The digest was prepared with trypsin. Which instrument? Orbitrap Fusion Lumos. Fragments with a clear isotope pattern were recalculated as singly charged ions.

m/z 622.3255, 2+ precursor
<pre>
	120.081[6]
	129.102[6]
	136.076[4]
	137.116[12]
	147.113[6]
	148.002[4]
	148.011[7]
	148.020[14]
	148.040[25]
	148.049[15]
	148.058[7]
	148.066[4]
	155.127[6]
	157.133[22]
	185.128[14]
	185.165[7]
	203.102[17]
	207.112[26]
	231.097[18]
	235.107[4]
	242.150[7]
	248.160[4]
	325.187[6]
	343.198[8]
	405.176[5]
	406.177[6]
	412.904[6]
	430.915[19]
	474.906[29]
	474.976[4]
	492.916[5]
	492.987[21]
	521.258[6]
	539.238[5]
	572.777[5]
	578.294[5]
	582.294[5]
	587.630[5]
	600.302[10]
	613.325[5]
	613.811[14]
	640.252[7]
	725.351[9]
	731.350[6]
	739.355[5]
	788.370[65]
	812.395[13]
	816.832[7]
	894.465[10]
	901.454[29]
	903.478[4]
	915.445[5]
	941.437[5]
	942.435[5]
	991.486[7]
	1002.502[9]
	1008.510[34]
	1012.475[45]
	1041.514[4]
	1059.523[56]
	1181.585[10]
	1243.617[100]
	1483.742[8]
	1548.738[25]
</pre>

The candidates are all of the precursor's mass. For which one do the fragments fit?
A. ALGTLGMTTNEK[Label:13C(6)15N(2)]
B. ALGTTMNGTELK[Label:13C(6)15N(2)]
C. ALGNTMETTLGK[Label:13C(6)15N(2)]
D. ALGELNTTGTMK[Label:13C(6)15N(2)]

A

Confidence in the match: 99%
Ion assignments:
* 788.370 = y7
* 1059.523 = y10
* 901.454 = y8
* 157.133 = a2
* 185.128 = b2
* 613.811 = p-NH3^2
* 137.116 = y1-H2O
* 600.302 = y5
* 1002.502 = y9
* 343.198 = b4
* 242.150 = b3
* 155.127 = y1
* 521.258 = y10-H2O^2
* 325.187 = b4-H2O
* 731.350 = y6
* 613.325 = p-H2O^2
* 582.294 = y5-H2O
* 578.294 = y11-NH3^2
* 1041.514 = y10-H2O